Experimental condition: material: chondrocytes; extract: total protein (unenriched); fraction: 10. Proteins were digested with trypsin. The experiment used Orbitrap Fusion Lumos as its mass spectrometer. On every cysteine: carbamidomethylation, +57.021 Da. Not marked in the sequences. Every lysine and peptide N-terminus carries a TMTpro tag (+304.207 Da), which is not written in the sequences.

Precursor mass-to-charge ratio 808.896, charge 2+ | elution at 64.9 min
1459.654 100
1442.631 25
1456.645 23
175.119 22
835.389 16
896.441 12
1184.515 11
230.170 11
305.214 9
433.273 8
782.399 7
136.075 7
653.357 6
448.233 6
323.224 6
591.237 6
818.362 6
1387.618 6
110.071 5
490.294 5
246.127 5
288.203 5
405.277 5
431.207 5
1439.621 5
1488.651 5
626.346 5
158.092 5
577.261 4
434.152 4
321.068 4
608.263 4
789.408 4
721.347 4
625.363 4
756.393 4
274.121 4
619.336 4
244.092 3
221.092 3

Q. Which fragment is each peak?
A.
m/z 136.075: imm(Y)
m/z 158.092: y1-NH3
m/z 175.119: y1
m/z 288.203: y2
m/z 305.214: cleaved tag
m/z 405.277: a1
m/z 431.207: y3-NH3
m/z 433.273: b1
m/z 434.152: internal LCC
m/z 448.233: y3
m/z 490.294: b2
m/z 591.237: y4-NH3
m/z 608.263: y4
m/z 625.363: a3
m/z 653.357: b3
m/z 721.347: y5
m/z 782.399: b4
m/z 818.362: y6-NH3
m/z 835.389: y6
m/z 896.441: b5
m/z 1184.515: y9

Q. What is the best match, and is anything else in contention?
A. QGYENLCCLR - 0.99

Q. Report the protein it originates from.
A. Protein BUD31 homolog (Bud31, Q6PGH1), residues 95 to 104.

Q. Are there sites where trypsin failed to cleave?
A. Zero.

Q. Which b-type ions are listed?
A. b1, b2, b3, b4 and b5.